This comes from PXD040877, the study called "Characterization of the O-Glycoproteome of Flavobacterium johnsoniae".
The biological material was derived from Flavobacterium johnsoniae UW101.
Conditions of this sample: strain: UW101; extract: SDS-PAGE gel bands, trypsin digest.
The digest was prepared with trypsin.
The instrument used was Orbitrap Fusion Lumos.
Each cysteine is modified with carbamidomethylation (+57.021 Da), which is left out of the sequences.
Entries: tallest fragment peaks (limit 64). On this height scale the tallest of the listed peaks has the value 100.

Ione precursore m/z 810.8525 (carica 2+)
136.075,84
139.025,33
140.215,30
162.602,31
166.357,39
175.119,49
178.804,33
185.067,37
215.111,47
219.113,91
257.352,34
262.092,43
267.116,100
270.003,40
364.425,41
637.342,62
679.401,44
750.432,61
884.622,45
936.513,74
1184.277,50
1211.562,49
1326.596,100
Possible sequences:
  YMDDCWLWLYR [almost certain, 99%]
PTMs: only the fixed ones | Share of listed intensity explained: 48% | Backbone bonds with an ion: 6 of 10 | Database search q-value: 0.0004 | Source protein: Glucosamine-6-phosphate deaminase (nagB, A5FB65) | Position in protein: 577-587 | Protein's organism: Flavobacterium johnsoniae | Residues the ladder does not order: Y1-M2, D4-C5, W8-Y10
Identified fragments:
Imm-Y 136.075
y_1 175.119
a_2 267.116
y_4 637.342
y_5 750.432
y_6 936.513
y_8 1211.562
y_9 1326.596